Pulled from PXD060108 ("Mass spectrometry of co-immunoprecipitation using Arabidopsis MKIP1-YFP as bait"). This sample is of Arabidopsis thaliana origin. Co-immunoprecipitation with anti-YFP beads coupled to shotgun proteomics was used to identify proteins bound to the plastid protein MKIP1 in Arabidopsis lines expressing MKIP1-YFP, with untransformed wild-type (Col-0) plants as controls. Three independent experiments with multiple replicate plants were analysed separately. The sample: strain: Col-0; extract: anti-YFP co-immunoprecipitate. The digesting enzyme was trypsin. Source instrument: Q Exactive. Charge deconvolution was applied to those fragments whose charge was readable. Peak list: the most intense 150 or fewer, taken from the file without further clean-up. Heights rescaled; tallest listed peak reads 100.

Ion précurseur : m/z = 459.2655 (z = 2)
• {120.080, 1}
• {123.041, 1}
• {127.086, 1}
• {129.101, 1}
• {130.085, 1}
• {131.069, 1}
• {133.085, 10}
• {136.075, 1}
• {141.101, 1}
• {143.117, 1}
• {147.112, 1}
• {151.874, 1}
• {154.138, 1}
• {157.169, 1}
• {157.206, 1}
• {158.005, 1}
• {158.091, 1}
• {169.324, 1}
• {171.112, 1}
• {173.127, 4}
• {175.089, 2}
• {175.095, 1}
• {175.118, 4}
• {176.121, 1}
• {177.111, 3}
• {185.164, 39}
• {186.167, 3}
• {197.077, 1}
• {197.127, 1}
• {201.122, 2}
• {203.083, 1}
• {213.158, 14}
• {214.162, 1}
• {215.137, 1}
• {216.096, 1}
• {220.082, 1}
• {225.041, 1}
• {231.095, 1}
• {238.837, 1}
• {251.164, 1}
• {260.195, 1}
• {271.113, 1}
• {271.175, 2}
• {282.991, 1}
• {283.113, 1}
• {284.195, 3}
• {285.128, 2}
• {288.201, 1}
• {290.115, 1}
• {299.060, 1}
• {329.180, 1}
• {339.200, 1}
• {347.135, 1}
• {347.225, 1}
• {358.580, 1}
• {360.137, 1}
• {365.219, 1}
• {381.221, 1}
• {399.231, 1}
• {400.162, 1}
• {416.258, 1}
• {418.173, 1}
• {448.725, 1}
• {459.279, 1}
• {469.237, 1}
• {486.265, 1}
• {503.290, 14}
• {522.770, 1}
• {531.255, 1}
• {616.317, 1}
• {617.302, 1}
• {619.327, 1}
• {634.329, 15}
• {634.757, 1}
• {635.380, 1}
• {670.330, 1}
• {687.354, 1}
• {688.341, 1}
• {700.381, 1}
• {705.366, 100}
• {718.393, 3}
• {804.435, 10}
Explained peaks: 175.118 y(1) +R, 288.201 y(2) +L, 416.258 y(3) +Q, 503.290 y(4) +S, 634.329 y(5) +M, 705.366 y(6) +A, 804.435 y(7) +V, 213.158 b(2) +LV, 284.195 b(3) +A, 158.091 y(1)-NH3, 271.175 y(2)-NH3, 399.231 y(3)-NH3, 486.265 y(4)-NH3, 616.317 y(5)-H2O, 617.302 y(5)-NH3, 687.354 y(6)-H2O, 688.341 y(6)-NH3, 185.164 a(2), 143.117 internal-VA-CO, 171.112 internal-VA, 175.089 internal-AM-CO, 203.083 internal-AM, 216.096 internal-SQ, 290.115 internal-AMS, 329.180 internal-SQL, 347.135 internal-MSQ, 418.173 internal-AMSQ, 176.121 y(1) M+1, 186.167 a(2) M+1, 214.162 b(2) M+1
Rank 1: LVAMSQLR (prob. 99%)
Formula: C39H72N12O11S | Calculated monoisotopic mass: 916.5164 Da | Error: +0.0 ppm | Intensity explained: 85% | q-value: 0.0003 | Order taken from the database: none